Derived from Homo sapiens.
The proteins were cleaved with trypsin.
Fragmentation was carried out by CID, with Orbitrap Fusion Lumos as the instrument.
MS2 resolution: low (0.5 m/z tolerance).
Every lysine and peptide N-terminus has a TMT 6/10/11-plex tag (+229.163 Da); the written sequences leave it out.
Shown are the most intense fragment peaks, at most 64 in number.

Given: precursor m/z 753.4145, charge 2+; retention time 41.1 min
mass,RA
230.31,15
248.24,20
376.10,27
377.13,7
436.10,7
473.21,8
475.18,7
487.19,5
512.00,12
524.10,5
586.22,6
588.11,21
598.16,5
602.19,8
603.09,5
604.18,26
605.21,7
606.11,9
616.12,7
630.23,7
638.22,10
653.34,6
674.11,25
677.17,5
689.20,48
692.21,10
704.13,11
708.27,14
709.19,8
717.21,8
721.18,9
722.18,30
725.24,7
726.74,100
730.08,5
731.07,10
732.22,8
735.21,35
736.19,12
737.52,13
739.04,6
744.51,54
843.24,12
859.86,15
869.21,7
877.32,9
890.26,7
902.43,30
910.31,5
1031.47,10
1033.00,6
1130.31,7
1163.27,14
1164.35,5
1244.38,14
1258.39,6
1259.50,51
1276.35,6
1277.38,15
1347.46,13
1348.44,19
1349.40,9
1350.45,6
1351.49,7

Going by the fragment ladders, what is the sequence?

The precursor m/z of 753.4145 at charge 2+ translates to a neutral mass of 1504.814 Da.

Reading from the C-terminal end, the y series starts at water plus a proton (19.018):
y1 376.10: +357.08 = K(+229.16)
y2 475.18: +99.08 = V
y3 604.18: +129.00 = E
y ion 890.26: +286.08 = a gap that this step does not resolve
y ion 1163.27: +273.01 = a gap that may be S + W (this step gives no order)
Step from the final y ion to the whole peptide (MH+): 342.55 = L/I with the terminal +229.16

b series, N-terminal end first, starting from the mass of a proton (1.007):
b ion 487.19: +486.18 = a gap that may be A + W, or E + Q, or R + T, after taking off the terminal +229.16 (this step gives no order)
b ion 616.12: +128.93 = E
b ion 730.08: +113.96 = N
b ion 902.43: +172.35 = a gap that may be A + T, or D + G (this step gives no order)
b ion 1031.47: +129.04 = E
b ion 1130.31: +98.84 = V
From the final b ion to the whole peptide (MH+ minus water): 357.50 = K(+229.16)

Joining the ladders at b 487.19 and y 1163.27: 143.63 = a gap that may be G + S (this step gives no order)

Result: L{143.63}EN{172.35}EVK, incomplete where a mass is shown. L stands for leucine or isoleucine, which have the same mass.

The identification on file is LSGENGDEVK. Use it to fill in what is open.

Gap 143.63 -> SG (144.053)
Gap 172.35 -> GD (172.048)
The whole peptide comes to 1504.814 Da, against 1504.814 measured.

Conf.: near certain
Fragment assignments: y1 376.10 | y2 475.18 | y3 604.18 | y6 890.26 | y9 1163.27 | b3 487.19 | b4 616.12 | b5 730.08 | b7 902.43 | b8 1031.47 | b9 1130.31 | y3-H2O 586.22 | b4-H2O 598.16 | a4 588.11 | precursor-H2O++ 744.51 | y1 isotope 377.13 | y3 isotope 605.21 | y9 isotope 1164.35